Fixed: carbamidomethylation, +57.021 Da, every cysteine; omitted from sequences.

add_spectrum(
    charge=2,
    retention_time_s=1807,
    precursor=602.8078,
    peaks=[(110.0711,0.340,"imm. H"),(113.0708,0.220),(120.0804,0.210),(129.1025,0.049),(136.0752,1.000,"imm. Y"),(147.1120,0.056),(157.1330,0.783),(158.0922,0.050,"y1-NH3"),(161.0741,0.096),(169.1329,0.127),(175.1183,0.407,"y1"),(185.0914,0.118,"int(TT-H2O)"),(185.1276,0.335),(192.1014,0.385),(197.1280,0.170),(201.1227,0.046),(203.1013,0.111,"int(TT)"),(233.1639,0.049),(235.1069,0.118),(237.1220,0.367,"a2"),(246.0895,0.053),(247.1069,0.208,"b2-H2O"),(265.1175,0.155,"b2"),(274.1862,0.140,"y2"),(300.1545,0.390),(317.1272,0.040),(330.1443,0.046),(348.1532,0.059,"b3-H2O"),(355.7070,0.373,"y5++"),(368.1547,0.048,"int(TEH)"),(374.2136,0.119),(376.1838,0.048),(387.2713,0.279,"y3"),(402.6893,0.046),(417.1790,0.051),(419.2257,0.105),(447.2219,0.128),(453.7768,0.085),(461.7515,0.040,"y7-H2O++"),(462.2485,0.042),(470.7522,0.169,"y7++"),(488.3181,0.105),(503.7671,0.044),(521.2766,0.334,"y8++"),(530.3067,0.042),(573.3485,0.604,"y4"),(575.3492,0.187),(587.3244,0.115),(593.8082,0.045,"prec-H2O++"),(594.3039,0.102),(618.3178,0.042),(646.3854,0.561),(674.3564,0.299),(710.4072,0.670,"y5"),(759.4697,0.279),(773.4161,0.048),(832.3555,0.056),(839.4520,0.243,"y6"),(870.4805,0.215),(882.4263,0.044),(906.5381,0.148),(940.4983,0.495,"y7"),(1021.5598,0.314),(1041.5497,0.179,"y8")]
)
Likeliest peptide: YTTEHWLVR - secure, 99%
Mods: none; Elemental formula: C56H81N15O15; Explained intensity: 50%; Taxon: Homo sapiens; Measured neutral mass: 1203.601 Da

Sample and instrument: The sample analysed here came from Homo sapiens. Sample details: run type: fraction series; strain: HCCLM3; material: cells; health: hepatocellular carcinoma; method: Q Exactive, data-dependent LC-MS/MS. Tandem mass spectra were obtained by HCD.